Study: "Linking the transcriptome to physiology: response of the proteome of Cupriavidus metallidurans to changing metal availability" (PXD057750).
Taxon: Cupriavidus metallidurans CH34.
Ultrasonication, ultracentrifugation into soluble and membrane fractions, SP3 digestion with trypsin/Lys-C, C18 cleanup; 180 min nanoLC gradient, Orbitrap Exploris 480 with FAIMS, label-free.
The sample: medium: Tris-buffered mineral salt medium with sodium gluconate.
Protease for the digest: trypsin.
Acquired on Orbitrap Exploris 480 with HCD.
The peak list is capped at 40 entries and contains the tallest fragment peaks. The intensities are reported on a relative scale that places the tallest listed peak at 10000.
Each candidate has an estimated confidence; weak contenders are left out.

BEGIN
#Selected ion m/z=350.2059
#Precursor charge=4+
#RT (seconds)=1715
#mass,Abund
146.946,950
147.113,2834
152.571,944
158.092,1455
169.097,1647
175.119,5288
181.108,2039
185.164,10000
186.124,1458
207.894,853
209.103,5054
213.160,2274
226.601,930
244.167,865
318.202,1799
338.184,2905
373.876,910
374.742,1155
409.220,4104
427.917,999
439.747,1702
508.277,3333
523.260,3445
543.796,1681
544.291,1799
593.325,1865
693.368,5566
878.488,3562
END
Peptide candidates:
- VIVAHK[Carbamidomethyl]GINAYR [0.75]
- something else [0.25]
Identified fragments: 158.09 -> y(1)-NH3 | 175.12 -> y(1) | 181.11 -> internal AH-CO | 185.16 -> a(2) | 209.10 -> internal AH | 213.16 -> b(2) | 338.18 -> y(2) | 409.22 -> y(3) | 439.75 -> y(7)++ | 508.28 -> y(8)++ | 523.26 -> y(4) | 543.80 -> y(9)++ | 593.33 -> y(10)++ | 693.37 -> y(6) | 878.49 -> y(7)